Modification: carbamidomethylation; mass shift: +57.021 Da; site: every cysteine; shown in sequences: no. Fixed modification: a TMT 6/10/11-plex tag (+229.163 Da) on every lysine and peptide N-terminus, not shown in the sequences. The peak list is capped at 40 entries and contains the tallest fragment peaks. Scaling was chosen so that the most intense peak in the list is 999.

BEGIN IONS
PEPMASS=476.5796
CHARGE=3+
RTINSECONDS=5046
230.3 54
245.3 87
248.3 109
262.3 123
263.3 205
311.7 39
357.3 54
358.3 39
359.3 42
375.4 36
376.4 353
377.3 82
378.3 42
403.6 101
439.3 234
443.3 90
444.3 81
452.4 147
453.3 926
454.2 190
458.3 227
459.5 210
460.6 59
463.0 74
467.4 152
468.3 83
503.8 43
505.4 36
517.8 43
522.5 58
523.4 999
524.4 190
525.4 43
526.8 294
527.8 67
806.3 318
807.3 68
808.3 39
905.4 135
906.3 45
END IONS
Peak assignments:
ion	m/z
y1 +K	376.4
y2 +F	523.4
y2^2	262.3
y3^2 +V	311.7
b5	806.3
b5^2	403.6
b6 +V	905.4
b6^2	453.3
b7^2 +F	526.8
y1-17	359.3
b7-18^2	517.8
y1 13C	377.3
y2 13C	524.4
b5 13C	807.3
b6 13C	906.3
Suggested sequence: DGECDVFK (very likely, 90%)
Modifications: only the fixed ones
Formula: C56[13C]8H100N12[15N]2O20S
Calculated mass: 1426.7168 Da
Precursor error: +0.1 ppm
Share of listed intensity explained: 60%
Bonds covered: 3 of 7
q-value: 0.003
Observed mass: 1426.717 Da

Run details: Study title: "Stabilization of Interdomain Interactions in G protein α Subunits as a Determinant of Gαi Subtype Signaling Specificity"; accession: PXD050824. The sample is from Homo sapiens. Proteolytic enzyme: trypsin. Note that the data were acquired on Orbitrap Fusion with CID fragmentation. MS2 resolution: low (0.5 m/z tolerance).